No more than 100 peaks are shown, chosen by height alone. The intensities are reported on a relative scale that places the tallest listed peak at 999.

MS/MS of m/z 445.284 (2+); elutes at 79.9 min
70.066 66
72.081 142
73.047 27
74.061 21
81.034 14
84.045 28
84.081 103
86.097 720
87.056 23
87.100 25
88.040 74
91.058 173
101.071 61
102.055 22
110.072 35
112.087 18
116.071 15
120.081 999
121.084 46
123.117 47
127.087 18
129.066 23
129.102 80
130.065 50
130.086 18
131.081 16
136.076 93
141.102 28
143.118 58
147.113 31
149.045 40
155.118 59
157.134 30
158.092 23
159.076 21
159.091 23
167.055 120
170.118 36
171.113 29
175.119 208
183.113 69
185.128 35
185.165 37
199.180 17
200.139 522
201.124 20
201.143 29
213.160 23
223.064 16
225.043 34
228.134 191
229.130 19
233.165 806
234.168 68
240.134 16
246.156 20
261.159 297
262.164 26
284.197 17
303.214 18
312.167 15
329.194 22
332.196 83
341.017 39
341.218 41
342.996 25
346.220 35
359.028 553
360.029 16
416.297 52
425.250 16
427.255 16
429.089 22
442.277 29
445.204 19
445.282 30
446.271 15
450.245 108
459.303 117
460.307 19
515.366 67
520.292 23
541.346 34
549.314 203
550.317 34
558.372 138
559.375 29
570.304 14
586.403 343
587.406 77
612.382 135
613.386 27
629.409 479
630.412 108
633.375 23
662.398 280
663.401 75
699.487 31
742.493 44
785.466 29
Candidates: {"FLVRLNK": "80%", "something else": "20%"}
Observed mass: 888.553 Da
Peak annotations: 72.081 imm. V | 84.081 imm. K-NH3 | 86.097 imm. L/I | 87.056 imm. N | 87.100 imm. L/I iso1 | 112.087 imm. R-NH3 | 120.081 imm. F | 121.084 imm. F iso1 | 129.102 y1-H2O | 130.086 y1-NH3 | 147.113 y1 | 185.165 internal LV-CO | 200.139 internal LN-CO | 201.143 internal LN-CO iso1 | 213.160 internal LV | 228.134 internal LN | 233.165 a2 | 234.168 a2 iso1 | 261.159 b2 | 262.164 b2 iso1 | 445.282 parent²⁺ | 612.382 b5-NH3 | 613.386 b5-NH3 iso1 | 629.409 b5 | 630.412 b5 iso1 | 742.493 y6

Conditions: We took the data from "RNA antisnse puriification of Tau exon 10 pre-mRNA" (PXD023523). Species: Homo sapiens. Proteins were digested with trypsin. Mass spectrometer: Q Exactive HF. Fragmentation method: HCD.